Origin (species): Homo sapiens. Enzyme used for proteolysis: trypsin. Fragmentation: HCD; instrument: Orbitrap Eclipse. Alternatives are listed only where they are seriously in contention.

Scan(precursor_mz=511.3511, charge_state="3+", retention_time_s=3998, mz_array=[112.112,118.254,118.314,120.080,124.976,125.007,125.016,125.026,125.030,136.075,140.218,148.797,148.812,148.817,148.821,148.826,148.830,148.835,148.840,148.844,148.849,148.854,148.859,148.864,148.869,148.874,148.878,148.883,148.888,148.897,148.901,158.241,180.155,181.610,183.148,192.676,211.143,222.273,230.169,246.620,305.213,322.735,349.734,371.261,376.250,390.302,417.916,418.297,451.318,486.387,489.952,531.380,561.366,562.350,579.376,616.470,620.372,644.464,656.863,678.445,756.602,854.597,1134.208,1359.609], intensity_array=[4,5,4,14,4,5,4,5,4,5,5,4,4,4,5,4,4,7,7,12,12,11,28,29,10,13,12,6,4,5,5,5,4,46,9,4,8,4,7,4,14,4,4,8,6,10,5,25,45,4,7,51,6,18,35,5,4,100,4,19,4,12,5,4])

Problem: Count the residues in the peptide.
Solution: It has 8 residues.

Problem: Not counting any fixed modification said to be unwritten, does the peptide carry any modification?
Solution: Yes - a TMTpro tag on the N-terminus and a TMTpro tag on K8.

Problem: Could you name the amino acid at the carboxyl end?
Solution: K, lysine.

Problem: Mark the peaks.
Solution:
y1+ +K(+304.21) 451.318
y2+ +Q 579.376
y3+ +V 678.445
b1+ +(+304.21)-I 418.297
b2+ +L 531.380
b3+ +L 644.464
b5+ +PI 854.597
y2-H2O+ 561.366
y2-NH3+ 562.350
a1+ 390.302
a3+ 616.470
int(LP-CO) 183.148
int(LP) 211.143
intact tag 305.213

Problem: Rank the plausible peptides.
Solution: (+304.21)-ILLPIVQK(+304.21), 99%

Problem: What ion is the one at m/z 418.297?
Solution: m/z 418.297 corresponds to b1+, i.e. the first residue (I), charge 1+.

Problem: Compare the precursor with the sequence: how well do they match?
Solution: The theoretical m/z is 511.3526, which gives an error of -2.8 ppm.

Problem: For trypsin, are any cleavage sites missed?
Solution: None were missed.